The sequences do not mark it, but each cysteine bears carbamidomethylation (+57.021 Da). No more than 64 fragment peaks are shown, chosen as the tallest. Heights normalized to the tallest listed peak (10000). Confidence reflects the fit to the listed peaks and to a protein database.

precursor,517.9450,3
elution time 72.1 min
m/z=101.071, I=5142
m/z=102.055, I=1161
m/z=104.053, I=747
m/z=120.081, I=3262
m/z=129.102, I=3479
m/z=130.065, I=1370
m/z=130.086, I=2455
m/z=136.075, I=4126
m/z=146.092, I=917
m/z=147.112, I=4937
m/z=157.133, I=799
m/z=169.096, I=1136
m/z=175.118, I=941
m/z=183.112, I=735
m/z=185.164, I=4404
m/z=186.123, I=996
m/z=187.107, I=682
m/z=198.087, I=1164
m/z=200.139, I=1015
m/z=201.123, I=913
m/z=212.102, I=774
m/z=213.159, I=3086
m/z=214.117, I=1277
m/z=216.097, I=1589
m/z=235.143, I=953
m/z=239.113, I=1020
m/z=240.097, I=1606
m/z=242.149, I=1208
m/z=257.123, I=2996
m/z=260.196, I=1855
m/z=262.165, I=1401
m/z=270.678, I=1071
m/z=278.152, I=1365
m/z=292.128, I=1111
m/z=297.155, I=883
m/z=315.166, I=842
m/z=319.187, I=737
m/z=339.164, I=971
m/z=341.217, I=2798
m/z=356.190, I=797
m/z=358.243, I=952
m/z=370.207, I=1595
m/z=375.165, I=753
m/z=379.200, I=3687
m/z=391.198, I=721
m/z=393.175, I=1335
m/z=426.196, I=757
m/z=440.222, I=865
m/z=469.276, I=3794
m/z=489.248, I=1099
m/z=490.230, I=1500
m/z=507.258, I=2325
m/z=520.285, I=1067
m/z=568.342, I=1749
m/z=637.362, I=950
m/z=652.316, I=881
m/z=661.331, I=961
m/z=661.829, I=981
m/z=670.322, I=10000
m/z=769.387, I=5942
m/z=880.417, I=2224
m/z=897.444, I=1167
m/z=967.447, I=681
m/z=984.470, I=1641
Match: VLQQVSQVYQTMK (near certain)
Modified residues: none | Molecular formula: C68H114N18O21S | Calculated monoisotopic mass: 1550.8127 Da | Mass error: +0.3 ppm | Cleavages seen: 11 of 12 | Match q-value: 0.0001 | Neutral mass: 1550.813 Da | Residues the ladder does not order: V1-L2
Fragment assignments: 147.112 y1 +K | 278.152 y2 +M | 379.200 y3 +T | 507.258 y4 +Q | 670.322 y5 +Y | 769.387 y6 +V | 897.444 y7 +Q | 984.470 y8 +S | 213.159 b2 +VL | 341.217 b3 +Q | 469.276 b4 +Q | 568.342 b5 +V | 129.102 y1-H2O | 130.086 y1-NH3 | 489.248 y4-H2O | 490.230 y4-NH3 | 652.316 y5-H2O | 880.417 y7-NH3 | 440.222 y7-H2O²⁺ | 967.447 y8-NH3 | 661.331 y11-H2O²⁺ | 661.829 y11-NH3²⁺ | 637.362 b6-H2O | 185.164 a2 | 169.096 internal-VS-H2O | 187.107 internal-VS | 198.087 internal-SQ-H2O | 216.097 internal-SQ | 242.149 internal-LQ | 257.123 internal-QQ | 292.128 internal-YQ | 297.155 internal-QVS-H2O | 315.166 internal-QVS | 356.190 internal-QQV | 370.207 internal-LQQ | 375.165 internal-YQT-H2O | 391.198 internal-QVY | 393.175 internal-YQT | 101.071 Imm-Q | 104.053 Imm-M | 136.075 Imm-Y

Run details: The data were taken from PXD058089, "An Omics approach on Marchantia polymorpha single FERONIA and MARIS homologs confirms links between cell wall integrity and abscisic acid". Organism(s): Marchantia polymorpha. Conditions of this sample: run type: fraction series; material: thallus with rhizoids; pooled conditions: Tak-1, Tak-2, Mpfer-1, Mpmri-1; extract: strong cation exchange fractionation; fraction: SCX fraction 6. Cleavage enzyme: trypsin. Fragmentation: HCD; instrument: Q Exactive Plus.